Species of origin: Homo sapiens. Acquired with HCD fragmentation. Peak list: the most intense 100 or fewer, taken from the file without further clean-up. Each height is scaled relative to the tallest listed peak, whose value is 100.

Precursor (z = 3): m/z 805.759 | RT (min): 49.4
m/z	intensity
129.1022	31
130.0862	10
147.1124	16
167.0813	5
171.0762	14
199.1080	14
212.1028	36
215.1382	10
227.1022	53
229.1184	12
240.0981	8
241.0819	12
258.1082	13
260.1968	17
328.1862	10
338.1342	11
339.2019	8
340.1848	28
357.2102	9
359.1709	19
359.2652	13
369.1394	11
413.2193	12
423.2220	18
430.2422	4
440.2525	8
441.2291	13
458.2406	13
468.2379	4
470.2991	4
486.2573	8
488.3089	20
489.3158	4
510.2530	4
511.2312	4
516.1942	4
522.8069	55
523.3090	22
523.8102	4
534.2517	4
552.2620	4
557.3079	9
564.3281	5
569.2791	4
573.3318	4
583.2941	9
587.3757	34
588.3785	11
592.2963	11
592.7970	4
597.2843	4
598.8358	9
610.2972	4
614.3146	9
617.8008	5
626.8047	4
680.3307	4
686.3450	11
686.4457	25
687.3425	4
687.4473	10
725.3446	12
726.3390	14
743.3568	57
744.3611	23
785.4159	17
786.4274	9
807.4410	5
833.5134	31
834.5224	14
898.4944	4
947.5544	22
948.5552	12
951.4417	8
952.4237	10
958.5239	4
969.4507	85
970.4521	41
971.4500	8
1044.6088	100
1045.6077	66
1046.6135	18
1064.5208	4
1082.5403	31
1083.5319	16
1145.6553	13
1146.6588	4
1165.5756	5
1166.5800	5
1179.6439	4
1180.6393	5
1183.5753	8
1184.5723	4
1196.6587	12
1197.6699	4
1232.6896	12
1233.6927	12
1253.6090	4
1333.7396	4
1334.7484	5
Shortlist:
  KVEEQEPELTSTPNFVVEVIK [99%]
Modifications: none; Chemical formula: C108H175N25O37; Matched intensity: 82%; Bonds covered: 17 of 20; From protein: Complement component 1 Q subcomponent-binding protein, mitochondrial (C1QBP, Q07021); Location: 154-174; Protein's organism: Homo sapiens; Measured neutral mass: 2414.255 Da; Order not fixed by the main ion series: K1-E3, P7-E8
Interpreted peaks:
mz,ion
129.1022,y1-18
130.0862,y1-17
147.1124,y1
199.1080,internal TP
212.1028,internal PN
215.1382,internal LT
227.1022,internal EP
229.1184,internal VE
240.0981,internal EQ-18
258.1082,internal EQ
260.1968,y2
328.1862,internal VVE
339.2019,b3-18
340.1848,b3-17
357.2102,b3
359.1709,internal PNF
359.2652,y3
458.2406,internal PNFV
470.2991,y4-18
486.2573,b4
488.3089,y4
489.3158,y4 isotope
516.1942,internal EEQE
522.8069,y9(2+)
523.3090,y9(2+) isotope
523.8102,y9(2+) 2nd isotope
557.3079,internal PNFVV
564.3281,y10-18(2+)
573.3318,y10(2+)
583.2941,b10-18(2+)
587.3757,y5
588.3785,y5 isotope
592.2963,b10(2+)
592.7970,b10(2+) isotope
597.2843,b5-17
614.3146,b5
626.8047,b11-18(2+)
686.4457,y6
687.4473,y6 isotope
725.3446,b6-18
743.3568,b6
744.3611,b6 isotope
833.5134,y7
834.5224,y7 isotope
947.5544,y8
948.5552,y8 isotope
951.4417,b8-18
952.4237,b8-17
969.4507,b8
970.4521,b8 isotope
971.4500,b8 2nd isotope
1044.6088,y9
1045.6077,y9 isotope
1046.6135,y9 2nd isotope
1064.5208,b9-18
1082.5403,b9
1145.6553,y10
1146.6588,y10 isotope
1165.5756,b10-18
1166.5800,b10-18 isotope
1183.5753,b10
1184.5723,b10 isotope
1232.6896,y11
1233.6927,y11 isotope
1333.7396,y12
1334.7484,y12 isotope